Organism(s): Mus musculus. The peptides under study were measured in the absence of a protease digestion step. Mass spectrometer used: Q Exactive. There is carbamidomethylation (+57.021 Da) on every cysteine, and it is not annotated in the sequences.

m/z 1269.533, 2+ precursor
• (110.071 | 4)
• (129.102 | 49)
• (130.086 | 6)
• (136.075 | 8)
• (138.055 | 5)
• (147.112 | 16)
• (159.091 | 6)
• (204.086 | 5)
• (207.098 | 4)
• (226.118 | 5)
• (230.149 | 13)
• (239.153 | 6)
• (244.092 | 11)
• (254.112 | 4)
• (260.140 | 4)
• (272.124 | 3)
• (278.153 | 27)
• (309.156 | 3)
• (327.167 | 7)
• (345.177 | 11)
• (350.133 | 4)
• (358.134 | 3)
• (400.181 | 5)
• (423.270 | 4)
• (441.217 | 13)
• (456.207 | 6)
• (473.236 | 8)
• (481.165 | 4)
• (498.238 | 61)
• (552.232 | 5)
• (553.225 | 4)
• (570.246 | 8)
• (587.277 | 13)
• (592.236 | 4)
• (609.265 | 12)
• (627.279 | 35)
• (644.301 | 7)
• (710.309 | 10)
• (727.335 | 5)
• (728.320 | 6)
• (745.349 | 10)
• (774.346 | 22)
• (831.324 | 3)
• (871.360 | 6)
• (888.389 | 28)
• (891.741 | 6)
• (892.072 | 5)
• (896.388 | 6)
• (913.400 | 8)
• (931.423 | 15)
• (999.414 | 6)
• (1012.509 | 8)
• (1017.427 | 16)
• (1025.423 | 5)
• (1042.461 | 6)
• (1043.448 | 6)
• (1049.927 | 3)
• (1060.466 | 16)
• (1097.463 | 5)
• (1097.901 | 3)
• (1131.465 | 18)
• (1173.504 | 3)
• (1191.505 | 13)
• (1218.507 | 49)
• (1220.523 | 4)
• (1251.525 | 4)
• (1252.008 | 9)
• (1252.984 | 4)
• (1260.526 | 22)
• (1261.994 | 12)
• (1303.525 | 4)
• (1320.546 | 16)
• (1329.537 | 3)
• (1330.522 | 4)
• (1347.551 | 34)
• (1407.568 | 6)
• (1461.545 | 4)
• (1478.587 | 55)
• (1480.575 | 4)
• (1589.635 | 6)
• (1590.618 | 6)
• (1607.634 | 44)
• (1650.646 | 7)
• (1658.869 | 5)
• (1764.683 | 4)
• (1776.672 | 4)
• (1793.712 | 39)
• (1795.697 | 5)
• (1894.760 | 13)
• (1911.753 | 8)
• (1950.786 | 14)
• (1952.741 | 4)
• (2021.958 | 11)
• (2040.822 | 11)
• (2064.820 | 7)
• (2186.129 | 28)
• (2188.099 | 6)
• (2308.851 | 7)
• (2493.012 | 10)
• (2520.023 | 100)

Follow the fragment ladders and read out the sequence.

The precursor m/z of 1269.533 at charge 2+ translates to a neutral mass of 2537.051 Da.

y-ion series, C-terminus onward, starting at 19.018 (water plus a proton):
y1 147.112: +128.094 = K
y2 278.153: +131.041 = M
y3 441.217: +163.064 = Y
y4 498.238: +57.021 = G
y5 627.279: +129.041 = E
y6 774.346: +147.067 = F
y7 888.389: +114.043 = N
y8 1017.427: +129.038 = E
y9 1131.465: +114.038 = N
y10 1218.507: +87.042 = S
y11 1347.551: +129.044 = E
y12 1478.587: +131.036 = M
y13 1607.634: +129.047 = E
y14 1793.712: +186.078 = W
y15 1894.760: +101.048 = T
Step from the final y ion to the whole peptide (MH+): 643.30 = unidentified residues

b series | from N-terminus | start H+ (1.007):
b2 230.149: +229.142 = a gap (could be K + T, in either order)
b3 345.177: +115.028 = D
b4 473.236: +128.059 = Q
b5 587.277: +114.041 = N
b6 644.301: +57.024 = G
b7 745.349: +101.048 = T
b8 931.423: +186.074 = W
b9 1060.466: +129.043 = E
b10 1191.505: +131.039 = M
b11 1320.546: +129.041 = E
b12 1407.568: +87.022 = S
b14 1650.646: +243.078 = a gap (could be D + Q, or E + N, in either order)
b16 1911.753: +261.107 = a gap (could be F + N, in either order)

Result: [gap 229.142]DQNGTWEMESNENFEGYMK, incomplete where a mass is shown.

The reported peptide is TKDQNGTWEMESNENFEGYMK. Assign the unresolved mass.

229.142 Da is TK, whose residues add up to 229.143.
Its calculated mass is 2537.048 Da, and the precursor gives 2537.051.

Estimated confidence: 0.99
Peaks accounted for:
147.112 y1+
278.153 y2+
441.217 y3+
498.238 y4+
627.279 y5+
774.346 y6+
888.389 y7+
1017.427 y8+
1131.465 y9+
1218.507 y10+
1347.551 y11+
1478.587 y12+
1607.634 y13+
1793.712 y14+
1894.760 y15+
230.149 b2+
345.177 b3+
473.236 b4+
587.277 b5+
644.301 b6+
745.349 b7+
931.423 b8+
1060.466 b9+
1191.505 b10+
1320.546 b11+
1407.568 b12+
1650.646 b14+
1911.753 b16+
2040.822 b17+
129.102 y1-H2O+
130.086 y1-NH3+
260.140 y2-H2O+
609.265 y5-H2O+
871.360 y7-NH3+
999.414 y8-H2O+
1329.537 y11-H2O+
1330.522 y11-NH3+
1461.545 y12-NH3+
1589.635 y13-H2O+
1590.618 y13-NH3+
1776.672 y14-NH3+
327.167 b3-H2O+
456.207 b4-NH3+
570.246 b5-NH3+
727.335 b7-H2O+
728.320 b7-NH3+
1042.461 b9-H2O+
1043.448 b9-NH3+
1173.504 b10-H2O+
1303.525 b11-NH3+
1260.526 precursor-H2O++
244.092 internal DQ
350.133 internal EGY
358.134 internal DQN
136.075 imm. Y
159.091 imm. W